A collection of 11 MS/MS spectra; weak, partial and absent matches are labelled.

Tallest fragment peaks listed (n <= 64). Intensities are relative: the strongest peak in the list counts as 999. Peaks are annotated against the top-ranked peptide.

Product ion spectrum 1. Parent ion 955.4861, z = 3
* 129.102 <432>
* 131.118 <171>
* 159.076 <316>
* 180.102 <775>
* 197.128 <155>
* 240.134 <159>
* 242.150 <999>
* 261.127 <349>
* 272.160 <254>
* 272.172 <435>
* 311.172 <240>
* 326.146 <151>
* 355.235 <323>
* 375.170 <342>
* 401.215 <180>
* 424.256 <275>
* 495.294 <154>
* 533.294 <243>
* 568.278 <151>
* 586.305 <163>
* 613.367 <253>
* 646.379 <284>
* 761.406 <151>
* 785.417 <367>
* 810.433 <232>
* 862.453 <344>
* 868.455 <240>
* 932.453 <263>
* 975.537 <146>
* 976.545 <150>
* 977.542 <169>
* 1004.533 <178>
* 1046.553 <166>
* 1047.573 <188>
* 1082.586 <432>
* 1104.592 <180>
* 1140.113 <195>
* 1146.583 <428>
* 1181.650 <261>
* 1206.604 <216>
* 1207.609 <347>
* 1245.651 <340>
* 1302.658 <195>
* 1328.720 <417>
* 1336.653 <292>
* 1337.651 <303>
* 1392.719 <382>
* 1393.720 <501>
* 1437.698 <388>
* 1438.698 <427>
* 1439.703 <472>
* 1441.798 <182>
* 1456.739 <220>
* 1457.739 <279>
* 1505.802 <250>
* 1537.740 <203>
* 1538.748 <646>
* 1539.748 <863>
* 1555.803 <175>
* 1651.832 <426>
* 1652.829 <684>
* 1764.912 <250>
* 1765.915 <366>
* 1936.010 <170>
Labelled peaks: no ion series assigned
Hits: no confident match
Neutral mass: 2863.436 Da

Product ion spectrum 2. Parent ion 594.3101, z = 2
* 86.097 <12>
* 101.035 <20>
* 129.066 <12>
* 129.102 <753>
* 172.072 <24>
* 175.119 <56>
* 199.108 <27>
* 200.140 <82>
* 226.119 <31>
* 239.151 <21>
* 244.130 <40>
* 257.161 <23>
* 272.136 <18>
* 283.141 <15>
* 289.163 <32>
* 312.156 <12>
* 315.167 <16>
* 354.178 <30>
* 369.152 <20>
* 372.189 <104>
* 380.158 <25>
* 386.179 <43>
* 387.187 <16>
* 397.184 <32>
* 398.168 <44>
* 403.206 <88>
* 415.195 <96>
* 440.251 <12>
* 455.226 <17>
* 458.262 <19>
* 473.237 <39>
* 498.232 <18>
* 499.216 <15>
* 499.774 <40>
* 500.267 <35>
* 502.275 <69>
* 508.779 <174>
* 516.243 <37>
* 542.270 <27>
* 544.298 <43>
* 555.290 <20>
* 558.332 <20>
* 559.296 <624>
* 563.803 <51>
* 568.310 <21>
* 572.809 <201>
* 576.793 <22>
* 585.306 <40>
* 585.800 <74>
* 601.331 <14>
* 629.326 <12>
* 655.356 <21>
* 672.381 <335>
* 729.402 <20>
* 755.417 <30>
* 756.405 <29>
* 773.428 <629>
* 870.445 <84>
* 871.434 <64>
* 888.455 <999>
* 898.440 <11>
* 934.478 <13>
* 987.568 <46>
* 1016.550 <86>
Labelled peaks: 86.097 (imm L/I) | 175.119 (y1) | 200.140 (int AK) | 244.130 (int KD) | 272.136 (y2-NH3) | 289.163 (y2) | 315.167 (int AKD) | 386.179 (y3-NH3) | 387.187 (int DTLG) | 403.206 (y3) | 458.262 (int KDTL) | 499.774 (y9-H2O^2) | 500.267 (y9-NH3^2) | 502.275 (y4) | 508.779 (y9^2) | 542.270 (y5-NH3) | 544.298 (y10^2) | 559.296 (y5) | 585.306 (p-NH3^2) | 585.800 (p-NH3^2 iso1) | 655.356 (y6-NH3) | 672.381 (y6) | 755.417 (y7-H2O) | 756.405 (y7-NH3) | 773.428 (y7) | 870.445 (y8-H2O) | 871.434 (y8-NH3) | 888.455 (y8) | 1016.550 (y9)
Hits:
1. (+42.01)-GAKDTLGVNNR selected as M+1: 90%
Elemental formula: C48H83N17O18
Calculated mass: 1185.6102 Da
Neutral mass: 1186.606 Da (M+1 peak)

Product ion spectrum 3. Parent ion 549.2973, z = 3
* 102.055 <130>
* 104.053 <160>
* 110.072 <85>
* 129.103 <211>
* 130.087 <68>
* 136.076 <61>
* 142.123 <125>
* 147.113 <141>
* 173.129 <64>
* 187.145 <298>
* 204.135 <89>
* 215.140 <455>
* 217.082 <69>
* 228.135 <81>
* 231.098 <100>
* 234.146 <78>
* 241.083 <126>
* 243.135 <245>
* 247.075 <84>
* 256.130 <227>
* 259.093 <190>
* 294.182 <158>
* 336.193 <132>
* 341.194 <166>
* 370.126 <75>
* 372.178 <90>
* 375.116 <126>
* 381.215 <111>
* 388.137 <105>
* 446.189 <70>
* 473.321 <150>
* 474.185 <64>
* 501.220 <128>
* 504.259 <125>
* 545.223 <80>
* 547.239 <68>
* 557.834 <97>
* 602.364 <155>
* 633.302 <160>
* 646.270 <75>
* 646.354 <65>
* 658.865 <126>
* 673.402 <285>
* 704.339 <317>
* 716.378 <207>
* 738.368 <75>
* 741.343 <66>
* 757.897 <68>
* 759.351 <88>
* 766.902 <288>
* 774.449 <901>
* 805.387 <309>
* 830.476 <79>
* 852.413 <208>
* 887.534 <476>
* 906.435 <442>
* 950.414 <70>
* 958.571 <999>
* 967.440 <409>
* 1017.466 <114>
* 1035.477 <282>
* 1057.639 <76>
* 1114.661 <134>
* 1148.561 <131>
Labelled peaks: 102.055 (imm E) | 129.103 (y1-H2O) | 130.087 (y1-NH3) | 147.113 (y1) | 228.135 (int GVA) | 473.321 (y4) | 557.834 (y11^2) | 602.364 (y5) | 658.865 (y13^2) | 673.402 (y6) | 774.449 (y7) | 887.534 (y8) | 958.571 (y9) | 1057.639 (y10) | 1114.661 (y11)
Hits:
1. (+42.01)-VWSDGVAITAEGIRK selected as M+2: 99%
Elemental formula: C73H118N20O23
Calculated mass: 1642.8679 Da
Neutral mass: 1644.870 Da (M+2 peak)

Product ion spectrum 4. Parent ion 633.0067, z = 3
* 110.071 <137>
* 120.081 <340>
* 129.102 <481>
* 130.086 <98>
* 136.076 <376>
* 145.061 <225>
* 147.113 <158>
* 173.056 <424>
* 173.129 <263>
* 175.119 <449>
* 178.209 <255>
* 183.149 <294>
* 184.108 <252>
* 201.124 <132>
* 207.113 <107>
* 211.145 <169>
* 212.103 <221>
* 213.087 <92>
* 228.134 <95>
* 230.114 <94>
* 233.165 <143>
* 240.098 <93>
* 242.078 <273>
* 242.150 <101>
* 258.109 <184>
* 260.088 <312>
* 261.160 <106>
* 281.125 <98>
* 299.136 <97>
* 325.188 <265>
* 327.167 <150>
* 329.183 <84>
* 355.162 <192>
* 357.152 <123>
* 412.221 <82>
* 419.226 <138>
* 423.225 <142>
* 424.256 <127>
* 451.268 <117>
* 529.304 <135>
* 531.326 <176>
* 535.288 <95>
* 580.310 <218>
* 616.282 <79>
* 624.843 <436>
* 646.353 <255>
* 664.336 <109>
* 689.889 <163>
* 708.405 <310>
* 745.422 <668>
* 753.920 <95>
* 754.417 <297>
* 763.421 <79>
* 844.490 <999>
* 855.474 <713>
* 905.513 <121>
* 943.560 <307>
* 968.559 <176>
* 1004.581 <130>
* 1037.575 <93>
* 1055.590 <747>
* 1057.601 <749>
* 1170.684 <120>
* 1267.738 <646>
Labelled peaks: 175.119 (y1) | 325.188 (int PIN) | 329.183 (int SLQ) | 355.162 (int QEP) | 424.256 (int PINV) | 529.304 (y9^2) | 531.326 (y4) | 646.353 (y5) | 689.889 (y12-H2O^2) | 745.422 (y6) | 753.920 (y13-H2O^2) | 754.417 (y13-NH3^2) | 844.490 (y7) | 943.560 (y8) | 1057.601 (y9) | 1170.684 (y10) | 1267.738 (y11)
Hits:
1. (+42.01)-ESLQEPINVVVDEVKR selected as M+1: 85%
2. (+42.01)-ESLQ(+0.98)EPINVVVDEVKR: 10%
Elemental formula: C82H138N22O29
Calculated mass: 1895.0000 Da
Neutral mass: 1895.998 Da (M+1 peak)

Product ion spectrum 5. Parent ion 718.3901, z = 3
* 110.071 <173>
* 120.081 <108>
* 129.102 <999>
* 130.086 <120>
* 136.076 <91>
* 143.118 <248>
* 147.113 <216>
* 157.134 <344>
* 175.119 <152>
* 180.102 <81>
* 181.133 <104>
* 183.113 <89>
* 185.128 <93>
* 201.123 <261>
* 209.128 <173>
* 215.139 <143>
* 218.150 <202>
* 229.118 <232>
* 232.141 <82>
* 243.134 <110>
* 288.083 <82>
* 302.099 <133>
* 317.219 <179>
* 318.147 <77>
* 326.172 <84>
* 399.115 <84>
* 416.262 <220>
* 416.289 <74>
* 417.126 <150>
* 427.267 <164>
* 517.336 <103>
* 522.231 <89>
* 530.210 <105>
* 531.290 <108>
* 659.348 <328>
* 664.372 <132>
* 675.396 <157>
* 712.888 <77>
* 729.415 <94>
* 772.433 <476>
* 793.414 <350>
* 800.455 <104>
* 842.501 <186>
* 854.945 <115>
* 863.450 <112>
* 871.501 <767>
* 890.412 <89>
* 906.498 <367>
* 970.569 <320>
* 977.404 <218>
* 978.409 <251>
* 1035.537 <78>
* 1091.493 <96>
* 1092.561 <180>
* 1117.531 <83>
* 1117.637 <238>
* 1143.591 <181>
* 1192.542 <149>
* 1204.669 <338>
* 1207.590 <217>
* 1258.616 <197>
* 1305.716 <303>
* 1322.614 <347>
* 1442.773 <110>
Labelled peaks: no ion series assigned
Hits: unidentified
Neutral mass: 2152.148 Da

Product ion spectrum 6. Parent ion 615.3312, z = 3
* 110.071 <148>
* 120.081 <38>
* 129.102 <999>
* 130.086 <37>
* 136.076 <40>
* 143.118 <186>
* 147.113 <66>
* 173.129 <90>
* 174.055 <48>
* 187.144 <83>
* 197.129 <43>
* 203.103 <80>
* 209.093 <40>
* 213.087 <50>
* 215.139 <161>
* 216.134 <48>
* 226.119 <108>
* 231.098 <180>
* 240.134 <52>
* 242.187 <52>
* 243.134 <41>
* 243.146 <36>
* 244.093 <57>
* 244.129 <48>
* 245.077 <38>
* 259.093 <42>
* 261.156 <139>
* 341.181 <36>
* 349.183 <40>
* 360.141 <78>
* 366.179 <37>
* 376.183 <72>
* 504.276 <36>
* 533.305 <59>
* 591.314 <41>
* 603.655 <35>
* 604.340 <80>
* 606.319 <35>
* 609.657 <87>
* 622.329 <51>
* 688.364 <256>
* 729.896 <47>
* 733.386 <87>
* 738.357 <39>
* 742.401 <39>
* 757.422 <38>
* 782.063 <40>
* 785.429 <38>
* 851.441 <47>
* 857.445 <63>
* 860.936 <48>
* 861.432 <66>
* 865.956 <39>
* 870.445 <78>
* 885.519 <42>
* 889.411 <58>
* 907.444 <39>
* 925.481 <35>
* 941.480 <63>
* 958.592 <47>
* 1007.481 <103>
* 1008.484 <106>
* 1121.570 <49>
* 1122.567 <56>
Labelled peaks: no ion series assigned
Hits: unassigned
Neutral mass: 1842.972 Da

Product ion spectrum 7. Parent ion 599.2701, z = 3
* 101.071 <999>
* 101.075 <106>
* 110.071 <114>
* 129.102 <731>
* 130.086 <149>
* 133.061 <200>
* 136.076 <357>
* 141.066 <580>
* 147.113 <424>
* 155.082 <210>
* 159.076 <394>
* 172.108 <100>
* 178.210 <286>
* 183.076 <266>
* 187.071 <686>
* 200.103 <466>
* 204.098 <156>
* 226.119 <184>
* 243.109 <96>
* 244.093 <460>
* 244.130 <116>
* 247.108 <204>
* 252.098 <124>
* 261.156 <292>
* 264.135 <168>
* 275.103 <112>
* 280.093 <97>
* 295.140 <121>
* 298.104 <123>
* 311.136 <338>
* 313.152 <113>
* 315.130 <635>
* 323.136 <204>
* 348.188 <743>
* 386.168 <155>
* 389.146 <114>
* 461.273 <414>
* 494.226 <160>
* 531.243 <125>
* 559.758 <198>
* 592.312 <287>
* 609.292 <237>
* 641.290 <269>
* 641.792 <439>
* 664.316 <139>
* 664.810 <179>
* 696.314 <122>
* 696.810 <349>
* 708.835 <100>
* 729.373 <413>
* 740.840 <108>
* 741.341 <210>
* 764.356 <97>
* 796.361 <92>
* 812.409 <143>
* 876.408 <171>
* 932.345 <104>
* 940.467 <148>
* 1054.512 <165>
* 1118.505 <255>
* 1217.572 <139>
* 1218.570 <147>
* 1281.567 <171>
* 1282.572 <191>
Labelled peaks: 101.071 (imm Q) | 110.071 (imm H) | 129.102 (y1-H2O) | 130.086 (y1-NH3) | 136.076 (imm Y) | 147.113 (y1) | 159.076 (a2) | 172.108 (int QA-CO) | 187.071 (b2) | 200.103 (int QA) | 243.109 (int NQ) | 244.093 (int DQ) | 244.130 (y2-NH3) | 261.156 (y2) | 298.104 (b3-NH3) | 315.130 (b3) | 348.188 (y3) | 386.168 (b4) | 461.273 (y4) | 494.226 (y8-NH3^2) | 559.758 (y9^2) | 592.312 (y5) | 609.292 (y10-CH4SO^2) | 641.290 (y10^2) | 641.792 (y10^2 iso1) | 696.314 (y11-H2O^2) | 696.810 (y11-NH3^2) | 708.835 (y12-CH4SO^2) | 729.373 (y6) | 740.840 (y12^2) | 741.341 (y12^2 iso1) | 796.361 (y13-NH3^2) | 812.409 (y7-CH4SO) | 876.408 (y7) | 940.467 (y8-CH4SO) | 1054.512 (y9-CH4SO) | 1118.505 (y9) | 1217.572 (y10-CH4SO) | 1218.570 (y10-CH4SO iso1) | 1281.567 (y10) | 1282.572 (y10 iso1)
Hits:
1. ADQAQYNQM(+15.99)HMLSNK selected as M+1: 99%
Elemental formula: C73H115N23O26S2
Calculated mass: 1793.7825 Da
Neutral mass: 1794.788 Da (M+1 peak)

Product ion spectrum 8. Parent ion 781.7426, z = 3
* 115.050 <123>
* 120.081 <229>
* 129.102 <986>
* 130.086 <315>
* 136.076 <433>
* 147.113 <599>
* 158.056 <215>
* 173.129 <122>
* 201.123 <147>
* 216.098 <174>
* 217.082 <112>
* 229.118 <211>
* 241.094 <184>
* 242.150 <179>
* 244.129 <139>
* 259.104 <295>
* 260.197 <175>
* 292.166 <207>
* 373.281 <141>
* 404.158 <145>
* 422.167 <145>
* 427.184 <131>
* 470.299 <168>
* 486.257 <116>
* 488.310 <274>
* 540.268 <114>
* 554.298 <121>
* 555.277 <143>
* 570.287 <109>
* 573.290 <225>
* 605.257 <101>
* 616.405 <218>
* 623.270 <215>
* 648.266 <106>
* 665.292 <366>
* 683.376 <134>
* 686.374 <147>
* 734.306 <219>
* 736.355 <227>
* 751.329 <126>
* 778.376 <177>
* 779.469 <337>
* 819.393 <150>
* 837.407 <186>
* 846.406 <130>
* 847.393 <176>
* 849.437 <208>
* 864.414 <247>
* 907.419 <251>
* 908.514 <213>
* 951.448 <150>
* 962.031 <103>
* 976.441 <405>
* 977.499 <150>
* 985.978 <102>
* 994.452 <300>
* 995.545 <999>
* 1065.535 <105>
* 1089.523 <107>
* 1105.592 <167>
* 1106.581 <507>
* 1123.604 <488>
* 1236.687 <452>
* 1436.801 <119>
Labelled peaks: 129.102 (y1-H2O) | 130.086 (y1-NH3) | 136.076 (imm Y) | 147.113 (y1) | 173.129 (int SI-CO) | 201.123 (int SI) | 216.098 (int QS) | 217.082 (int ES) | 229.118 (int DI) | 242.150 (int LQ) | 244.129 (int KD) | 260.197 (y2) | 292.166 (int YK) | 373.281 (y3) | 470.299 (y4-H2O) | 486.257 (int KDIE) | 488.310 (y4) | 616.405 (y5) | 648.266 (b5-NH3) | 665.292 (b5) | 778.376 (b6) | 779.469 (y6) | 864.414 (b14^2) | 907.419 (b7) | 908.514 (y7) | 976.441 (b8-H2O) | 985.978 (b16^2) | 994.452 (b8) | 995.545 (y8) | 1089.523 (b9-H2O) | 1105.592 (y9-H2O) | 1106.581 (y9-NH3) | 1123.604 (y9) | 1236.687 (y10) | 1436.801 (y12)
Hits:
1. (+42.01)-N(+0.98)TYKDIESILQSEYKDLIK: 99%
Elemental formula: C105H167N23O37
Calculated mass: 2342.1893 Da
Neutral mass: 2342.206 Da

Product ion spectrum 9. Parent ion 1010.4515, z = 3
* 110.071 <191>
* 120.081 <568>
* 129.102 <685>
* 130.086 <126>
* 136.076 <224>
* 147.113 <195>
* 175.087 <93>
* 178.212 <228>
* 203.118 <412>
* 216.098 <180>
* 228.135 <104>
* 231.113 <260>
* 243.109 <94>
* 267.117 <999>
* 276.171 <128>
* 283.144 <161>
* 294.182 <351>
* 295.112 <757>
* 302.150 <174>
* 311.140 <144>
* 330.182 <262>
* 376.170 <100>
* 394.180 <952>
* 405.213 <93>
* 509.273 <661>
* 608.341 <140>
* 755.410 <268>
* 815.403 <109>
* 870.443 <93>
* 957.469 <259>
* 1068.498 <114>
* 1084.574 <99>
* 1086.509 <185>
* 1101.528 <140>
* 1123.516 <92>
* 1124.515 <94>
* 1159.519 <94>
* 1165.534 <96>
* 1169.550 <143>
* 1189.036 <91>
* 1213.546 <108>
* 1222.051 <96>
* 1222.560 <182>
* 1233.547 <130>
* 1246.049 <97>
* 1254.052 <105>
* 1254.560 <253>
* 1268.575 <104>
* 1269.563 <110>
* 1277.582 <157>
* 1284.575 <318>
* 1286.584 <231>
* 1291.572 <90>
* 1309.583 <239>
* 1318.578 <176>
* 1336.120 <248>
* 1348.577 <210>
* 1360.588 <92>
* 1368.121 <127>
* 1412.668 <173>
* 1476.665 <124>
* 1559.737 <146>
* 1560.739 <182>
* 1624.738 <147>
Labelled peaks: 120.081 (imm F) | 129.102 (y1-H2O) | 130.086 (y1-NH3) | 136.076 (imm Y) | 147.113 (y1) | 216.098 (int SQ) | 228.135 (int VQ) | 231.113 (b2-CH4SO) | 267.117 (a2) | 276.171 (y2-H2O) | 283.144 (int YF-CO) | 294.182 (y2) | 295.112 (b2) | 311.140 (int YF) | 330.182 (b3-CH4SO) | 376.170 (b3-H2O) | 394.180 (b3) | 405.213 (y3-NH3) | 509.273 (y4) | 608.341 (y5) | 755.410 (y6) | 870.443 (y7) | 957.469 (y8) | 1068.498 (y9-H2O) | 1086.509 (y9) | 1123.516 (y18-H2O^2) | 1169.550 (y10-CH4SO) | 1222.560 (y20-CH4SO^2) | 1233.547 (y10) | 1246.049 (y20-NH3^2) | 1254.560 (y20^2) | 1284.575 (y11-CH4SO) | 1286.584 (y21-CH4SO^2) | 1309.583 (y21-H2O^2) | 1318.578 (y21^2) | 1336.120 (y22-CH4SO^2) | 1348.577 (y11) | 1368.121 (y22^2) | 1412.668 (y12-CH4SO) | 1476.665 (y12) | 1559.737 (y13-CH4SO) | 1560.739 (y13-CH4SO iso1)
Hits:
1. M(+15.99)FVQN(+0.98)ESFDKYFKDM(+15.99)ESDFVSQFK: 40%
2. M(+15.99)FVQNESFDKYFKDM(+15.99)ESDFVSQFK selected as M+1: 35%
3. M(+15.99)FVQ(+0.98)NESFDKYFKDM(+15.99)ESDFVSQFK: 15%
Neutral mass: 3028.333 Da

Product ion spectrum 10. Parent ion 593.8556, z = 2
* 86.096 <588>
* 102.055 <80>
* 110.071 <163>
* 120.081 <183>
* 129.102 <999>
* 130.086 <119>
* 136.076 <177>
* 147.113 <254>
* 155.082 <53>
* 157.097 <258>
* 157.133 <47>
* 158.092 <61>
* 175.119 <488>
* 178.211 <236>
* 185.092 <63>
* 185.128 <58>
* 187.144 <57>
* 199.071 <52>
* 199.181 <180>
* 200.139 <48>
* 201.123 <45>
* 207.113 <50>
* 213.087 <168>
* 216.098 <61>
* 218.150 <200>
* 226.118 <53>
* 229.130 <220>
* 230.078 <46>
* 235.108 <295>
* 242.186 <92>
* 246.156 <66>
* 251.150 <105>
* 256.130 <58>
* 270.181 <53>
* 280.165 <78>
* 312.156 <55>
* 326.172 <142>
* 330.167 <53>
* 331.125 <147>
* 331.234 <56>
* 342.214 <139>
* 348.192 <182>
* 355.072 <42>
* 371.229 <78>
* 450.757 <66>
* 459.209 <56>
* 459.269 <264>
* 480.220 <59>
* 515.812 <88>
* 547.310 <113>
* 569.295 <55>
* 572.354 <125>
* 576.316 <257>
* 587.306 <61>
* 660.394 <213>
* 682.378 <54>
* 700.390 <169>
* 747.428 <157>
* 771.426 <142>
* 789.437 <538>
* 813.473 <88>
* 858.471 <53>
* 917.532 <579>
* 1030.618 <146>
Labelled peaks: 86.096 (imm L/I) | 102.055 (imm E) | 129.102 (y1-H2O) | 130.086 (y1-NH3) | 147.113 (y1) | 200.139 (y2-H2O) | 201.123 (y2-NH3) | 218.150 (y2) | 312.156 (int ELS-H2O) | 330.167 (int ELS) | 331.234 (y3) | 371.229 (int IKE) | 450.757 (y8-NH3^2) | 459.209 (int ELSE) | 459.269 (y8^2) | 515.812 (y9^2) | 547.310 (y5) | 660.394 (y6) | 771.426 (y7-H2O) | 789.437 (y7) | 917.532 (y8) | 1030.618 (y9)
Hits:
1. (+42.01)-IIKELSEIAK selected as M+1: 90%
Elemental formula: C54H96N12O17
Calculated mass: 1184.7016 Da
Neutral mass: 1185.697 Da (M+1 peak)

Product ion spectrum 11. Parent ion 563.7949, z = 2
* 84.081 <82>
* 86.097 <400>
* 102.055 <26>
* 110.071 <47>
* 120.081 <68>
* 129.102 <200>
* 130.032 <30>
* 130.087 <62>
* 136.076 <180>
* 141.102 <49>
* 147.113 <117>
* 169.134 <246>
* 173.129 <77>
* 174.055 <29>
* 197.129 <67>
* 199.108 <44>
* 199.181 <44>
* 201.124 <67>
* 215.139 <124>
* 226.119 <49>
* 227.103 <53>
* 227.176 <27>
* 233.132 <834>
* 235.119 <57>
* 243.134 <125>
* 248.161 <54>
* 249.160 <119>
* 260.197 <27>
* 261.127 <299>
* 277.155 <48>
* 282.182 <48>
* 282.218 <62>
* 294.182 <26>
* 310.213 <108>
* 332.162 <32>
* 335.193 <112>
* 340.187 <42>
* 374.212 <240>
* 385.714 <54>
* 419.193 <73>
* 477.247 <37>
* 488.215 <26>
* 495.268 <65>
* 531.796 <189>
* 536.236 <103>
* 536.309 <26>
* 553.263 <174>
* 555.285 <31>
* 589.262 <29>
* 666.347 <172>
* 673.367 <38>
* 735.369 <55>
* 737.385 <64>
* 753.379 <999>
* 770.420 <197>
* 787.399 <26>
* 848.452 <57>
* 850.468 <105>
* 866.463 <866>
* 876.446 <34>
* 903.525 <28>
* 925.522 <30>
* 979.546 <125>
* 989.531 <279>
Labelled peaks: no ion series assigned
Hits: no confident match
Neutral mass: 1125.575 Da

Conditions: The biological material was derived from Borreliella burgdorferi. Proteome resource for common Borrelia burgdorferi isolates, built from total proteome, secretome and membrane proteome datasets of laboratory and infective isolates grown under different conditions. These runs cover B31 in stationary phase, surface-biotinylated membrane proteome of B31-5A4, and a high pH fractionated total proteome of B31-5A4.